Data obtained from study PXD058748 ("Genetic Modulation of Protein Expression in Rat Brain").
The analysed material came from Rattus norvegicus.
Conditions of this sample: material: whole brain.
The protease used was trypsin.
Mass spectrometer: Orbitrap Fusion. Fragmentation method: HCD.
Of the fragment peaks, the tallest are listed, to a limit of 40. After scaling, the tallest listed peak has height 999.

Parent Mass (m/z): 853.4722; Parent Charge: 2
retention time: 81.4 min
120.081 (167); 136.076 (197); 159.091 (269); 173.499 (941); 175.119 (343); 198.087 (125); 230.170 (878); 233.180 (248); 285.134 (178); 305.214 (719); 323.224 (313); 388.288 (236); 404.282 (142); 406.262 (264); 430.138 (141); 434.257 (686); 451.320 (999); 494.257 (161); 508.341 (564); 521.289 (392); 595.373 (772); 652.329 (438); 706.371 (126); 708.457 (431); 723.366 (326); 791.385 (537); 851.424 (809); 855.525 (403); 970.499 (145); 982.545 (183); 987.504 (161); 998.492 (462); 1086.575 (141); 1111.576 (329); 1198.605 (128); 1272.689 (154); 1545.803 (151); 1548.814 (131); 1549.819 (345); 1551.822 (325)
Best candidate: [TMTpro]-ESMAQFLSGK[TMTpro]
Confidence in the match: 99%
Monoisotopic mass: 1704.9366 Da | Explained intensity: 57% | Cleavages seen: 9 of 9 | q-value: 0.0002 | Order taken from the database: none
Peak identities: {"120.081": "immonium F", "305.214": "tag ion", "406.262": "a1", "434.257": "b1", "451.320": "y1", "508.341": "y2", "521.289": "b2", "595.373": "y3", "652.329": "b3", "708.457": "y4", "723.366": "b4", "851.424": "b5", "855.525": "y5", "970.499": "a6", "998.492": "b6", "1111.576": "b7", "1198.605": "b8", "1272.689": "y9"}